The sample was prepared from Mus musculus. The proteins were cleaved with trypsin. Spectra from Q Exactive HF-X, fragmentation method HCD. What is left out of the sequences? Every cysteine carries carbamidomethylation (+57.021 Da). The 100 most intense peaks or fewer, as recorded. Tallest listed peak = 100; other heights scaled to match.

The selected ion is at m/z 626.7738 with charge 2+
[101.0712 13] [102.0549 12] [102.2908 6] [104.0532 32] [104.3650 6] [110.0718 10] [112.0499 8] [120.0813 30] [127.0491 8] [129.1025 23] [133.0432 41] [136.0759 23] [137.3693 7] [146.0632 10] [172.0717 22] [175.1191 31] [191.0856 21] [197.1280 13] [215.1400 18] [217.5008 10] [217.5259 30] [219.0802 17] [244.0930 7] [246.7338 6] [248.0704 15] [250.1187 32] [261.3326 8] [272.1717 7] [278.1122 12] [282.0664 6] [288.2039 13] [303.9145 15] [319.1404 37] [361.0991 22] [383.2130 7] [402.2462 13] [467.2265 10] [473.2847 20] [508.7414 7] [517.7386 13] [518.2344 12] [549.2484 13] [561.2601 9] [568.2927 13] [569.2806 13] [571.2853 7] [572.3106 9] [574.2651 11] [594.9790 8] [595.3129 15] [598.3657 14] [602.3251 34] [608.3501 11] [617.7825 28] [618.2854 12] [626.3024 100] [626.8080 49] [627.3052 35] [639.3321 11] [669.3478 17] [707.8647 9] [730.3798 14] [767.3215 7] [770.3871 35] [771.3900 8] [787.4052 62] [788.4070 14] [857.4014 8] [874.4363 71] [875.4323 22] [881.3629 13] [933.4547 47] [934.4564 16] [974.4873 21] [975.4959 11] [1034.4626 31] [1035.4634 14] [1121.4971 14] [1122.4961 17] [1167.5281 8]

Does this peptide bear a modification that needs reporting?
None to report.

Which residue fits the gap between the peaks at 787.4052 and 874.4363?
The interval measures 87.0311 and matches serine (S), residue mass 87.0320.

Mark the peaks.
175.1191 -> y1 | 288.2039 -> y2 | 402.2462 -> y3 | 473.2847 -> y4 | 602.3251 -> y5 | 730.3798 -> y6 | 787.4052 -> y7 | 874.4363 -> y8 | 1034.4626 -> y9 | 517.7386 -> y9++ | 1121.4971 -> y10 | 561.2601 -> y10++ | 219.0802 -> b2 | 770.3871 -> y7-NH3 | 857.4014 -> y8-NH3 | 508.7414 -> y9-H2O++ | 361.0991 -> b3-H2O | 191.0856 -> a2 | 101.0712 -> Q immonium | 102.0549 -> E immonium | 104.0532 -> M immonium | 133.0432 -> C(cam) immonium | 771.3900 -> y7-NH3 isotope | 788.4070 -> y7 isotope | 875.4323 -> y8 isotope | 1035.4634 -> y9 isotope | 1122.4961 -> y10 isotope

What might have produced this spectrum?
MSCSGQEANLR, probability 0.99
Another precursor seems to contribute: NGFYTTNAHAR (2+), giving 172.0717 -> b2 | 319.1404 -> b3 | 383.2130 -> y3 | 568.2927 -> y5 | 669.3478 -> y6 | 933.4547 -> y8